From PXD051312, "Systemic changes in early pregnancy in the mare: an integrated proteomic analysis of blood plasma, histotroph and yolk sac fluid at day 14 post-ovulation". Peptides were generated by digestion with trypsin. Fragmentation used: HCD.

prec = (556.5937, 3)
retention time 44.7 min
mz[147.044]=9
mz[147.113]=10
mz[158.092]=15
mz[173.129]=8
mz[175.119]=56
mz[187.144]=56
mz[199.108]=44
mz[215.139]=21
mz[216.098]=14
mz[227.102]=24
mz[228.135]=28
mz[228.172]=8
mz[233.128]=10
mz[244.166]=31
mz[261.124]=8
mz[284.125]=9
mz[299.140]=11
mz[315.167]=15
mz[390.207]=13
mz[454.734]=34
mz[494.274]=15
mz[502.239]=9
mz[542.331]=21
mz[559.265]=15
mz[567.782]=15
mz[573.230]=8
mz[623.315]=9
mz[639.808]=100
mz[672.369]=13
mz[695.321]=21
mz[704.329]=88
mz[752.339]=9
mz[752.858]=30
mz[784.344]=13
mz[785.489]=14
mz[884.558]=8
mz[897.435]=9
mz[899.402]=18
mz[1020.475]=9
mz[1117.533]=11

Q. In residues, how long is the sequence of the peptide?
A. 14 residues.

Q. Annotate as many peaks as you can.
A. 639.808 = y11²⁺; 704.329 = y12²⁺; 175.119 = y1; 199.108 = internal PE-CO; 454.734 = y7²⁺; 752.858 = y13²⁺; 227.102 = internal PE; 695.321 = y12-H2O²⁺; 559.265 = y9-NH3²⁺; 567.782 = y9²⁺; 494.274 = y4; 158.092 = y1-NH3; 1117.533 = y9-NH3; 233.128 = a2; 623.315 = y5; 502.239 = y13³⁺; 1020.475 = y8-NH3; 284.125 = internal PEG; 261.124 = b2

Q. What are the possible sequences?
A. YPEGSPEEREAFTR
How sure: 99%